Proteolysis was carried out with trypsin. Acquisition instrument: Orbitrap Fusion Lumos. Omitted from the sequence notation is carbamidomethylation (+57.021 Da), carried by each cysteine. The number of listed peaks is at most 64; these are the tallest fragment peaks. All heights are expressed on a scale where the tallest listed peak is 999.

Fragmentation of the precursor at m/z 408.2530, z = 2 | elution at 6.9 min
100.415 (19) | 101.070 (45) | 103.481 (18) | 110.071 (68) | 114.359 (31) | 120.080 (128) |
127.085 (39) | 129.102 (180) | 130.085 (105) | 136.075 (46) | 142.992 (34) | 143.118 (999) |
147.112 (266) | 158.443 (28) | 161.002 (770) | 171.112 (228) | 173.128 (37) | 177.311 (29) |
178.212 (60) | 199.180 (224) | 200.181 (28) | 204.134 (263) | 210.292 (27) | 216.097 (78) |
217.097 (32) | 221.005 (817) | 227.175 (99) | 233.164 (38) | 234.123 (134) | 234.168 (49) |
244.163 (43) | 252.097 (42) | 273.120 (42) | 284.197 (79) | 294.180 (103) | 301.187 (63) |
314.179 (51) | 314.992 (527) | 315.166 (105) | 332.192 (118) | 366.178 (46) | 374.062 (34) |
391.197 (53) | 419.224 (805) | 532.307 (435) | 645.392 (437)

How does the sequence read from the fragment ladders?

Neutral precursor mass: 814.491 Da, from m/z 408.2530 at charge 2+.

Starting from water plus a proton (19.018), the y series reads from the C-terminus:
y1 147.112: +128.094 = K
y2 204.134: +57.022 = G
y3 332.192: +128.058 = Q
y4 419.224: +87.032 = S
y5 532.307: +113.083 = L/I
y6 645.392: +113.085 = L/I
Gap between the last y ion and the whole peptide (MH+): 170.11 = possibly A + V, or G + L/I

The b series is read from the N-terminus and starts from a proton (1.007):
b2 171.112: +170.105 = possibly A + V, or G + L/I
b3 284.197: +113.085 = L/I

So far the sequence reads <170.105>LLSQGK, with masses in place of the unread parts. L stands for leucine or isoleucine, which have the same mass.

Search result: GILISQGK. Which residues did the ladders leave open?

The gap of 170.105 is GI, calculated 170.106.
Peptide mass: 814.491 Da (calculated).

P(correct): 0.99
Annotation: immonium Q (101.070) | y1-H2O (129.102) | y1-NH3 (130.085) | a2 (143.118) | y1 (147.112) | b2 (171.112) | internal IL-CO (199.180) | internal IL-CO 13C (200.181) | y2 (204.134) | internal SQ (216.097) | internal IL (227.175) | internal SQG (273.120) | b3 (284.197) | y3-H2O (314.179) | y3-NH3 (315.166) | y3 (332.192) | y4 (419.224) | y5 (532.307) | y6 (645.392)